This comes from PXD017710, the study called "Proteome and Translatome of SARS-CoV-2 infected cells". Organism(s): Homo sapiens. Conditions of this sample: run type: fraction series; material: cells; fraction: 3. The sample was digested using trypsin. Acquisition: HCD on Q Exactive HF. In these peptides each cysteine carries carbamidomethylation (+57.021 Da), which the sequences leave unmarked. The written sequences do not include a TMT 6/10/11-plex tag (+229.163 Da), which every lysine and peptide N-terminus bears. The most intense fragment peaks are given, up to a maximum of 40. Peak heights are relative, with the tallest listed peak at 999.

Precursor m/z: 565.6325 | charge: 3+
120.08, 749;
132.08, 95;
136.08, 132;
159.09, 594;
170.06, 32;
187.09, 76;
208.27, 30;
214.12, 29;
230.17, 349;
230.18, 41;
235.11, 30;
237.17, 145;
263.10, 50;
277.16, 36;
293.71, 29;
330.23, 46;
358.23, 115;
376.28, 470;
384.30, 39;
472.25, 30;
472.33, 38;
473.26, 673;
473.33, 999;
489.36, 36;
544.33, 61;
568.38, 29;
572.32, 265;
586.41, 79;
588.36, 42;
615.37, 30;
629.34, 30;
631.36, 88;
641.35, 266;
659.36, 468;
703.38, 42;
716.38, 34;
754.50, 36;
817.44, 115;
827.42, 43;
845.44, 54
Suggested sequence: QDVSWFDDPK, firm, 99%
Modifications: only the fixed ones; Chemical formula: C72[13C]8H117N15[15N]2O23; Monoisotopic mass: 1693.8717 Da; Error: +2.3 ppm; Bond coverage: 9 of 9; Protein match: ATP-dependent translocase ABCB1 (ABCB1, P08183); Protein positions: 799-808
Annotation:
120.08, 749 (immonium F);
132.08, 95 (n/a);
136.08, 132 (n/a);
159.09, 594 (immonium W);
170.06, 32 (n/a);
187.09, 76 (n/a);
208.27, 30 (n/a);
214.12, 29 (n/a);
230.17, 349 (tag ion);
230.18, 41 (n/a);
235.11, 30 (internal-FD-CO);
237.17, 145 (y2++);
263.10, 50 (internal-FD);
277.16, 36 (n/a);
293.71, 29 (n/a);
330.23, 46 (a1);
358.23, 115 (b1);
376.28, 470 (y1);
384.30, 39 (n/a);
472.25, 30 (n/a);
472.33, 38 (n/a);
473.26, 673 (b2);
473.33, 999 (y2);
489.36, 36 (n/a);
544.33, 61 (a3);
568.38, 29 (n/a);
572.32, 265 (b3);
586.41, 79 (n/a);
588.36, 42 (y3);
615.37, 30 (n/a);
629.34, 30 (n/a);
631.36, 88 (a4);
641.35, 266 (b4-H2O);
659.36, 468 (b4);
703.38, 42 (y4);
716.38, 34 (n/a);
754.50, 36 (n/a);
817.44, 115 (a5);
827.42, 43 (b5-H2O);
845.44, 54 (b5)